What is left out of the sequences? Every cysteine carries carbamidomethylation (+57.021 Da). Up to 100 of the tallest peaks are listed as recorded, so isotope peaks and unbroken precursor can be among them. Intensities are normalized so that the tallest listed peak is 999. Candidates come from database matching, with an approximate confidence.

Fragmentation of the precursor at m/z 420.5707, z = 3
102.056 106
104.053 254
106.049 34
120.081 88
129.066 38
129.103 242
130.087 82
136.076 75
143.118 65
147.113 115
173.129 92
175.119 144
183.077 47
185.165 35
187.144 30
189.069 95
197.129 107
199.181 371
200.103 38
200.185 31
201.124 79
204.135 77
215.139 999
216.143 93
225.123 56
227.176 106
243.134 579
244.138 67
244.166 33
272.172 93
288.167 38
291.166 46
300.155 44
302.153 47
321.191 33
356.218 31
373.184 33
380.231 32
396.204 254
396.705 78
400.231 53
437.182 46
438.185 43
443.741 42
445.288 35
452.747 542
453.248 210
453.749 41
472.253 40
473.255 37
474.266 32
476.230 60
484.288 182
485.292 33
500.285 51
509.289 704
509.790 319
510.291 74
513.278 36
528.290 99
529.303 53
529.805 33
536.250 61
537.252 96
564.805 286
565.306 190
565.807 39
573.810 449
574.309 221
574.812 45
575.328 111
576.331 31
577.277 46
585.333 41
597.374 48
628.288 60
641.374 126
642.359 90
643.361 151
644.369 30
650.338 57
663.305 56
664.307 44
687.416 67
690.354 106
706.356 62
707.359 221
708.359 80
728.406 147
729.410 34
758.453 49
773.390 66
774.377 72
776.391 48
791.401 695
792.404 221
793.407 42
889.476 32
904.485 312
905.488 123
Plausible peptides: {"IEIITDRQSGK": "almost certain"}
PTMs: none
Formula: C53H94N16O19
Theoretical neutral mass: 1258.6881 Da
Precursor mass error: +1.7 ppm
Explained intensity: 68%
Backbone bonds with an ion: 9 of 10
Source protein: Heterogeneous nuclear ribonucleoproteins A2/B1 (HNRNPA2B1, P22626)
Taxon: Homo sapiens
Peak assignments: [(147.113, "y1"), (204.135, "y2"), (291.166, "y3"), (575.328, "y5"), (288.167, "y5^2"), (690.354, "y6"), (791.401, "y7"), (396.204, "y7^2"), (904.485, "y8"), (452.747, "y8^2"), (509.289, "y9^2"), (573.810, "y10^2"), (243.134, "b2"), (356.218, "b3"), (129.103, "y1-H2O"), (130.087, "y1-NH3"), (773.390, "y7-H2O"), (774.377, "y7-NH3"), (443.741, "y8-H2O^2"), (500.285, "y9-H2O^2"), (564.805, "y10-H2O^2"), (225.123, "b2-H2O"), (215.139, "a2"), (199.181, "internal-II-CO"), (227.176, "internal-II"), (373.184, "internal-TDR"), (102.056, "imm. E"), (200.185, "internal-II-CO M+1"), (216.143, "a2 M+1"), (244.138, "b2 M+1"), (396.705, "y7^2 M+1"), (453.248, "y8^2 M+1"), (453.749, "y8^2 M+2"), (509.790, "y9^2 M+1"), (510.291, "y9^2 M+2"), (565.306, "y10-H2O^2 M+1"), (565.807, "y10-H2O^2 M+2"), (574.309, "y10^2 M+1"), (574.812, "y10^2 M+2"), (576.331, "y5 M+1"), (792.404, "y7 M+1"), (793.407, "y7 M+2"), (905.488, "y8 M+1")]

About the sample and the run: The biological material was derived from Homo sapiens. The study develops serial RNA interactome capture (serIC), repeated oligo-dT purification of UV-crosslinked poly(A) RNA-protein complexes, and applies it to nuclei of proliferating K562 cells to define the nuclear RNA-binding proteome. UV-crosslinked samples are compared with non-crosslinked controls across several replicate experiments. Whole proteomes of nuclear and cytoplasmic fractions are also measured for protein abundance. Recorded for this sample: strain: K562; material: nuclear fraction; extract: total protein; method: nanoLC-MS/MS Q Exactive Plus, data-dependent. Peptide fragmentation: HCD.